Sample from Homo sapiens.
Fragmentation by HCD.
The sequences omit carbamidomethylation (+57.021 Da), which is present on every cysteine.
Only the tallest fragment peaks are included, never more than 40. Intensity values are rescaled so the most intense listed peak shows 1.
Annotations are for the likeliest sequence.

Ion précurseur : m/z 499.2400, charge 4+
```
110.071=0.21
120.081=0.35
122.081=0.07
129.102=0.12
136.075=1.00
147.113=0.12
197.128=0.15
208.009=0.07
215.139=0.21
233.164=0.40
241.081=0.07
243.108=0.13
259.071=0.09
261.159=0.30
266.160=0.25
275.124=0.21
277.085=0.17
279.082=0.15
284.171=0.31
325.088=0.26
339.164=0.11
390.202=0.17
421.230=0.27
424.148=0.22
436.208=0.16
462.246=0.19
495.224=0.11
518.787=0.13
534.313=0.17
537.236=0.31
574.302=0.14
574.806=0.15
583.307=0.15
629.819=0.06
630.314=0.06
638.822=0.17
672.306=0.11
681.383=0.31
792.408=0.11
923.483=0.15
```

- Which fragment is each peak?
  147.113 -> y1 +K, 284.171 -> y2 +H, 421.230 -> y3 +H, 534.313 -> y4 +L, 681.383 -> y5 +F, 923.483 -> y7 +NQ, 462.246 -> y7++, 518.787 -> y8++ +I, 583.307 -> y9++ +E, 261.159 -> b2 +IF, 390.202 -> b3 +E, 537.236 -> b4 +M(+15.99), 129.102 -> y1-H2O, 266.160 -> y2-H2O, 792.408 -> y6-NH3, 574.302 -> y9-H2O++, 638.822 -> y10-H2O++, 233.164 -> a2, 243.108 -> internal-NQ, 275.124 -> internal-HH, 277.085 -> internal-EM(+15.99), 110.071 -> H immonium, 120.081 -> F immonium, 136.075 -> Y immonium, 574.806 -> y9-H2O++ isotope

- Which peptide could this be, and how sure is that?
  {"IFEM(+15.99)YEEINQFLHHK": "99%"}

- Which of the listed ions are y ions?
  y1, y2, y3, y4, y5, y7, y8 and y9.

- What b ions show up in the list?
  b2, b3 and b4.

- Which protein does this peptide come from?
  Protein FAM200C (FAM200C, Q8IZ13), residues 343 to 357.

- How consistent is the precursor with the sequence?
  The m/z calculates to 499.2424, so the error is -4.8 ppm.